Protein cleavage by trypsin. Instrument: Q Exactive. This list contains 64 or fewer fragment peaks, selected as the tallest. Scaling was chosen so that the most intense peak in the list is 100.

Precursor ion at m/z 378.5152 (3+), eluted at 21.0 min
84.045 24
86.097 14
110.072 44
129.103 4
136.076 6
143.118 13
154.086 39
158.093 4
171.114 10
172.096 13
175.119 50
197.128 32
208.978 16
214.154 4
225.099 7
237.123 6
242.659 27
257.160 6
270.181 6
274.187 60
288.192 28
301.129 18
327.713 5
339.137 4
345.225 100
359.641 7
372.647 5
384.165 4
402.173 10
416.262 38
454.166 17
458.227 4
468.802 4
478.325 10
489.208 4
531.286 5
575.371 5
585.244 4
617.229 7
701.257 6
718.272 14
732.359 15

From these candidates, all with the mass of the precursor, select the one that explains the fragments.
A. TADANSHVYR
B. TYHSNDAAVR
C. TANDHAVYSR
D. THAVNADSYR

Choice B (TYHSNDAAVR).

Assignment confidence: 0.99
Matched peaks: 110.072 = immonium H | 136.076 = immonium Y | 143.118 = AV-CO internal | 158.093 = y1-NH3 | 171.114 = AV internal | 175.119 = y1 | 225.099 = HS internal | 237.123 = a2 | 257.160 = y2-NH3 | 274.187 = y2 | 301.129 = YH internal | 339.137 = HSN internal | 345.225 = y3 | 359.641 = b6++ | 384.165 = b3-H2O | 402.173 = b3 | 416.262 = y4 | 454.166 = HSND internal | 489.208 = b4 | 531.286 = y5 | 585.244 = b5-H2O | 701.257 = b6-NH3 | 718.272 = b6 | 732.359 = y7